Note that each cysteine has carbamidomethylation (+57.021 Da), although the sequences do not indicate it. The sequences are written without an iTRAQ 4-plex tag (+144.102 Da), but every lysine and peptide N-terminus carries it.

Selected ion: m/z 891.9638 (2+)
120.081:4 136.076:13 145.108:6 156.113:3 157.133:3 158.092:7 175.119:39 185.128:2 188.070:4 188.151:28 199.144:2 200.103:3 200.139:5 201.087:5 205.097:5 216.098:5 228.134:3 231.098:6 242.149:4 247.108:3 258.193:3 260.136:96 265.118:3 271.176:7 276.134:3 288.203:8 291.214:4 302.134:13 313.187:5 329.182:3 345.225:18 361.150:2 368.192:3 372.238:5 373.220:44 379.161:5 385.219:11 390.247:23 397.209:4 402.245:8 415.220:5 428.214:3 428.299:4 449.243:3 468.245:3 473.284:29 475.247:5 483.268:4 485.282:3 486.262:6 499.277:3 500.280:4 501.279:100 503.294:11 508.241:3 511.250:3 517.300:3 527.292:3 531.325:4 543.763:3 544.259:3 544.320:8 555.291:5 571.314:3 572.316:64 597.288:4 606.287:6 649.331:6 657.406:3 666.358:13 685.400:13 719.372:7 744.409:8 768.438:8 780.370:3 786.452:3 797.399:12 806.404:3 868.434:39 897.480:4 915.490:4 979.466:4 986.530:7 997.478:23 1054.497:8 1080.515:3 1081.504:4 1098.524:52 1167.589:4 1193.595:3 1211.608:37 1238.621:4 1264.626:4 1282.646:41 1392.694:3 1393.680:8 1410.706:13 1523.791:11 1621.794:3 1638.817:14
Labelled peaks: 501.279 [b3+]; 260.136 [b1+]; 572.316 [b4+]; 1098.524 [y9+]; 373.220 [b2+]; 1282.646 [y11+]; 175.119 [y1+]; 868.434 [y7+]; 1211.608 [y10+]; 473.284 [a3+]; 997.478 [y8+]; 345.225 [a2+]; 136.076 [imm. Y]; 666.358 [y5+]; 302.134 [TEA internal]; 685.400 [b5+]; 1410.706 [y12+]; 797.399 [y6+]; 385.219 [y3-NH3+]; 1523.791 [y13+]; 503.294 [y4+]; 544.320 [a4+]; 288.203 [y2+]; 1393.680 [y12-NH3+]; 402.245 [y3+]; 768.438 [b6-H2O+]; 158.092 [y1-NH3+]; 271.176 [y2-NH3+]; 986.530 [b8+]; 486.262 [y4-NH3+]; 145.108 [tag ion]; 649.331 [y5-NH3+]; 231.098 [TE internal]; 200.139 [NL-CO internal]; 379.161 [YTN internal]; 216.098 [TN internal]; 415.220 [ALTE internal]; 313.187 [LQA internal]; 555.291 [b4-NH3+]; 201.087 [EA internal]; 1081.504 [y9-NH3+]; 897.480 [b7-H2O+]; 1264.626 [y11-H2O+]; 979.466 [y8-H2O+]; 915.490 [b7+]; 242.149 [LQ internal]; 483.268 [b3-H2O+]; 657.406 [a5+]; 265.118 [YT internal]; 329.182 [TNL internal]; 1193.595 [y10-H2O+]; 1080.515 [y9-H2O+]; 228.134 [NL internal]; 786.452 [b6+]; 157.133 [AL-CO internal]; 485.282 [y4-H2O+]; 1392.694 [y12-H2O+]; 200.103 [QA internal]; 247.108 [YT-H2O internal]; 780.370 [y6-NH3+]; 361.150 [YTN-H2O internal]; 185.128 [AL internal]
Leading candidate: DLQALTEAMYTNLR
How sure: confident, 99%
Modified residues: only the fixed ones
Theoretical neutral mass: 1781.9104 Da
Error: +1.5 ppm
Share of listed intensity explained: 81%
Bond coverage: 13 of 13
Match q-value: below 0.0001
Precursor neutral mass: 1781.913 Da

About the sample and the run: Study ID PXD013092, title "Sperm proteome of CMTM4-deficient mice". Taxon: Mus musculus. Sample conditions: material: sperm; itraq mix: Cmtm4 knockout and wild type. The protease used was trypsin. Instrument of acquisition: Q Exactive.